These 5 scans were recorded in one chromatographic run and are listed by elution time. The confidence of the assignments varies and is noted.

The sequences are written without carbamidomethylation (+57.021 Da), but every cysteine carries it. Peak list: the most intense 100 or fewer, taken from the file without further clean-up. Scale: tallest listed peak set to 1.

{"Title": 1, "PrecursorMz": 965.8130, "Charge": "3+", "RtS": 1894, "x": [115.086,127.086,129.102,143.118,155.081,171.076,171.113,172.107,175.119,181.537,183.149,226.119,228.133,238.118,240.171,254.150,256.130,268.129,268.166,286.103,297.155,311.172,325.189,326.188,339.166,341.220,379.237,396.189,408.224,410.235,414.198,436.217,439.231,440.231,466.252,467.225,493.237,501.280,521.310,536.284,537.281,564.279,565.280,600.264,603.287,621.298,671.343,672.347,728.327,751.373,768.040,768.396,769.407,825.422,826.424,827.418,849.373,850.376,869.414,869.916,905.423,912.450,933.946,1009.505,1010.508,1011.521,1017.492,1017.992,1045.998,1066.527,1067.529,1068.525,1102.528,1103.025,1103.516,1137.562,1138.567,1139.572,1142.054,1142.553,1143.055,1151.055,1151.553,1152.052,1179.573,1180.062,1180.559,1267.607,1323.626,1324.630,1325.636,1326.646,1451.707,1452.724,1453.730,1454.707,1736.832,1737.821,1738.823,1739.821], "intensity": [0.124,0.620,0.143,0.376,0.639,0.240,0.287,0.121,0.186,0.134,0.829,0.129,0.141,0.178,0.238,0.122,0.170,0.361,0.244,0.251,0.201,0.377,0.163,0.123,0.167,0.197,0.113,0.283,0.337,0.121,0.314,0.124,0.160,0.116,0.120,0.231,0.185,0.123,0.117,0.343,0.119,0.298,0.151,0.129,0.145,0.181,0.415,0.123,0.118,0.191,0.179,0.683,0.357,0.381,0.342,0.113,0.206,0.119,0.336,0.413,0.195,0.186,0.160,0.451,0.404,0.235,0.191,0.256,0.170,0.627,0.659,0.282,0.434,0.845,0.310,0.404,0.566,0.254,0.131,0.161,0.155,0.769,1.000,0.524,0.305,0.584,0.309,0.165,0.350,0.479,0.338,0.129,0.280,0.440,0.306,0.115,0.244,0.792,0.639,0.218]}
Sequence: GLTGPIGPP(ox)GPAGAP(ox)GDKGEAGPSGPP(ox)GPTGAR
Confidence: 0.30
Ion assignments: 143.118 is a2, 171.113 is b2, 175.119 is y1, 226.119 is GPA internal, 238.118 is TGP-H2O internal, 254.150 is b3-H2O, 256.130 is TGP internal, 268.129 is GPP(ox) internal, 268.166 is GPI internal, 286.103 is P(ox)GD internal, 297.155 is PAGA internal, 311.172 is b4-H2O, 325.189 is GPIG internal, 339.166 is P(ox)GPA internal, 396.189 is P(ox)GPAG internal, 408.224 is b5-H2O, 414.198 is P(ox)GDK internal, 436.217 is PP(ox)GPA internal, 467.225 is P(ox)GPAGA internal, 493.237 is PP(ox)GPAG internal, 501.280 is y5, 521.310 is b6-H2O, 600.264 is P(ox)GDKGE internal, 671.343 is y7, 672.347 is y7 isotope, 751.373 is y8-NH3, 768.396 is y8, 769.407 is y8 isotope, 825.422 is y9, 826.424 is y9 isotope, 912.450 is y10, 1009.505 is y11, 1010.508 is y11 isotope, 1066.527 is y12, 1067.529 is y12 isotope, 1068.525 is y12 2nd isotope, 1137.562 is y13, 1138.567 is y13 isotope, 1139.572 is y13 2nd isotope, 1142.054 is y26-NH3++, 1142.553 is y26-NH3++ isotope, 1143.055 is y26-NH3++ 2nd isotope, 1323.626 is y15, 1324.630 is y15 isotope, 1325.636 is y15 2nd isotope, 1326.646 is y15 3rd isotope, 1451.707 is y16, 1736.832 is y19

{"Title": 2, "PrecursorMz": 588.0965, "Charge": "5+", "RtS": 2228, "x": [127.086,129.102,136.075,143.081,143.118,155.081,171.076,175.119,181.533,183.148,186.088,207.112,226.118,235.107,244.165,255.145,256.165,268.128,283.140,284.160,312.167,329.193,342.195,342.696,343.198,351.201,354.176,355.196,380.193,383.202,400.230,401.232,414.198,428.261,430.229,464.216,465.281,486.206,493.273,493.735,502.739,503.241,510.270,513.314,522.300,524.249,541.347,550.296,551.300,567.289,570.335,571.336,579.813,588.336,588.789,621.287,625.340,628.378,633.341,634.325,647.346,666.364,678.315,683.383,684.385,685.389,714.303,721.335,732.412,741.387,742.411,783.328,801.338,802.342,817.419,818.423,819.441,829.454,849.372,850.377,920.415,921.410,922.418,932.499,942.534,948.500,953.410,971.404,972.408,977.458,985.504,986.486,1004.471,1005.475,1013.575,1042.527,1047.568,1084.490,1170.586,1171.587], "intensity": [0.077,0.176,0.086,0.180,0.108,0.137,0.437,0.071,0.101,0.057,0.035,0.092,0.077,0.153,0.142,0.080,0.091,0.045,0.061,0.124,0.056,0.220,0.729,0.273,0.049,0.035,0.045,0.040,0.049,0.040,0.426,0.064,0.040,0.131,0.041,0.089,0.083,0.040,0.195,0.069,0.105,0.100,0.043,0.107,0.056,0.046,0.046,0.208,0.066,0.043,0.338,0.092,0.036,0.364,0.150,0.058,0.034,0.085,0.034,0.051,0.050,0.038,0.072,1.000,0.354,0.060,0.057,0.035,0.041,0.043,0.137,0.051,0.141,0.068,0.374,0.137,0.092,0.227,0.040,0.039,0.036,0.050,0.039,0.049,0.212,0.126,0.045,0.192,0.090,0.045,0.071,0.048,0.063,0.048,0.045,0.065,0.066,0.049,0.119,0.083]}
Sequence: GPAGPIGPP(ox)GPAGQP(ox)GDKGEGGSP(ox)GLP(ox)GIAGPR
Confidence: 0.65
Ion assignments: 127.086 is a2, 143.081 is P(ox)G-CO internal, 155.081 is b2, 171.076 is P(ox)G internal, 175.119 is y1, 186.088 is GQ internal, 226.118 is b3, 255.145 is y2-NH3, 268.128 is GPP(ox) internal, 283.140 is b4, 284.160 is P(ox)GL internal, 312.167 is y3-NH3, 329.193 is y3, 342.195 is y7++, 342.696 is y7++ isotope, 343.198 is y7++ 2nd isotope, 354.176 is PAGQ internal, 355.196 is P(ox)GIA internal, 380.193 is b5, 383.202 is y4-NH3, 400.230 is y4, 401.232 is y4 isotope, 414.198 is P(ox)GDK internal, 465.281 is a6, 493.273 is b6, 513.314 is y5, 522.300 is a7, 524.249 is P(ox)GPAGQ internal, 550.296 is b7, 551.300 is b7 isotope, 570.335 is y6, 571.336 is y6 isotope, 647.346 is b8, 683.383 is y7, 684.385 is y7 isotope, 685.389 is y7 2nd isotope, 741.387 is y16++, 817.419 is b10, 818.423 is b10 isotope, 985.504 is b12, 1042.527 is b13, 1170.586 is b14, 1171.587 is b14 isotope

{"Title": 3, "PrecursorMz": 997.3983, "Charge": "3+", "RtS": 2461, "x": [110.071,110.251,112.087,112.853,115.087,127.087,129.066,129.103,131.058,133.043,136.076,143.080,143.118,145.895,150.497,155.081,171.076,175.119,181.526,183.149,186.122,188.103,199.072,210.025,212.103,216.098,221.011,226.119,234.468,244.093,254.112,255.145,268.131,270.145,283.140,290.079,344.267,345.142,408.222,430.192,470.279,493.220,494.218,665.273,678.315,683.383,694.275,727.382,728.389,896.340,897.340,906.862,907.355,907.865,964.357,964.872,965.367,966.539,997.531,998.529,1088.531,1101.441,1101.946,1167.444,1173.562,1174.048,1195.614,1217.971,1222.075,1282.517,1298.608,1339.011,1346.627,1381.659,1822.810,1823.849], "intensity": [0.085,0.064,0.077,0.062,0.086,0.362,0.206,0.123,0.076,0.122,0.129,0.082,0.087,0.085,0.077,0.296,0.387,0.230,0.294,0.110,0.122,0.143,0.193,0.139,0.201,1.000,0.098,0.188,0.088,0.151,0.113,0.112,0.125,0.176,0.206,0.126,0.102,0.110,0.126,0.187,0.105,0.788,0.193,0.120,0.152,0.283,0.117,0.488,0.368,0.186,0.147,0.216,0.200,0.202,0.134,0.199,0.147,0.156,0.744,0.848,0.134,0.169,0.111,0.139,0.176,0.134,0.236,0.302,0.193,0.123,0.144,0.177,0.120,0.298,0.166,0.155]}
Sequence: TNVDQTMCLDINECERDACGN(deam)GTCR
Confidence: 0.90
Ion assignments: 112.087 is immonium R-NH3, 133.043 is immonium C(cam), 175.119 is y1, 188.103 is a2, 199.072 is b2-NH3, 216.098 is b2, 345.142 is DQT internal, 430.192 is b4, 493.220 is y4, 665.273 is y6, 896.340 is y8, 897.340 is y8 isotope, 906.862 is y15++, 964.357 is y16++, 1167.444 is y10

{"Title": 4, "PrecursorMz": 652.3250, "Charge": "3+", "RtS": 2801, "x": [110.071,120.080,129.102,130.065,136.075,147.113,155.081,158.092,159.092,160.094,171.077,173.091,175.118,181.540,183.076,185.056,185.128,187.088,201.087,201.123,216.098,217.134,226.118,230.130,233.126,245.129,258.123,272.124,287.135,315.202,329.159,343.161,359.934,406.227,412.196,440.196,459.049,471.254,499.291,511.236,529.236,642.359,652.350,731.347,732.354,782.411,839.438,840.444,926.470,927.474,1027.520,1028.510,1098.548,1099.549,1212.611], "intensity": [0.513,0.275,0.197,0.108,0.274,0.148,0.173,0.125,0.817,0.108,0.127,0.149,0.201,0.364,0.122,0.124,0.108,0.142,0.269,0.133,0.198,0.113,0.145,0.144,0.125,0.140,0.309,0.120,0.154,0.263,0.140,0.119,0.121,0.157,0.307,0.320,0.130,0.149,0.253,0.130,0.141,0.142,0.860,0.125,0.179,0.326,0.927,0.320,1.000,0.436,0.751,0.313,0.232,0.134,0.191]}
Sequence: EAAWAITNATSGGT(-h2o)PEQIR
Confidence: 0.85
Ion assignments: 158.092 is y1-NH3, 159.092 is immonium W, 160.094 is immonium W isotope, 173.091 is a2, 175.118 is y1, 183.076 is b2-H2O, 185.128 is AI internal, 201.087 is b2, 216.098 is TN internal, 230.130 is AW-CO internal, 258.123 is AW internal, 272.124 is b3, 287.135 is TNA internal, 329.159 is AAW internal, 440.196 is b4-H2O, 511.236 is b5-H2O, 529.236 is b5, 642.359 is y5, 782.411 is y7, 839.438 is y8, 840.444 is y8 isotope, 926.470 is y9, 927.474 is y9 isotope, 1027.520 is y10, 1098.548 is y11, 1099.549 is y11 isotope, 1212.611 is y12

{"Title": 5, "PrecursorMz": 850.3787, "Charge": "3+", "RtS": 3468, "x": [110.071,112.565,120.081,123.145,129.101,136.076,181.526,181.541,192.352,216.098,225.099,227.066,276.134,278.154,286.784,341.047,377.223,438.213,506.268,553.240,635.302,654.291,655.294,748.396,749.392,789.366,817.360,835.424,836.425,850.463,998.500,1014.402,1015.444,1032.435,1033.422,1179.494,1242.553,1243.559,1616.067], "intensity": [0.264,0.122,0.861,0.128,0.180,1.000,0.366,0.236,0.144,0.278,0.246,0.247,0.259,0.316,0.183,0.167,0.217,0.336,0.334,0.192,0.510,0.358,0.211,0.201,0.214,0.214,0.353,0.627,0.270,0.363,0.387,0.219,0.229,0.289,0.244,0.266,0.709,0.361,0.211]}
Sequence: HSVNN(deam)TYSQFQDEYSLEEVMK
Confidence: 0.85
Also possible: HSVN(deam)NTYSQFQDEYSLEEVMK - 0.15
Ion assignments for the first candidate: 110.071 is immonium H, 120.081 is immonium F, 136.076 is immonium Y, 216.098 is SQ internal, 225.099 is b2, 276.134 is QF internal, 278.154 is y2, 377.223 is y3, 438.213 is b4, 506.268 is y4, 553.240 is b5, 635.302 is y5, 654.291 is b6, 655.294 is b6 isotope, 748.396 is y6, 817.360 is b7, 835.424 is y7, 836.425 is y7 isotope, 998.500 is y8, 1032.435 is b9, 1179.494 is b10, 1242.553 is y10, 1243.559 is y10 isotope

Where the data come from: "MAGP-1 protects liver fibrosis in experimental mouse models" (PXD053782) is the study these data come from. The sample analysed here came from Mus musculus. Recorded for this sample: material: liver extracellular matrix scaffold; genotype: wild type (Mfap2+/+ littermate); treatment: carbon tetrachloride (CCl4) injection; time: 8 weeks of CCl4; extract: decellularized insoluble matrix, in-solution digest. Cleavage enzyme: trypsin. Mass spectrometer: LTQ Orbitrap Elite. Fragmentation method: HCD.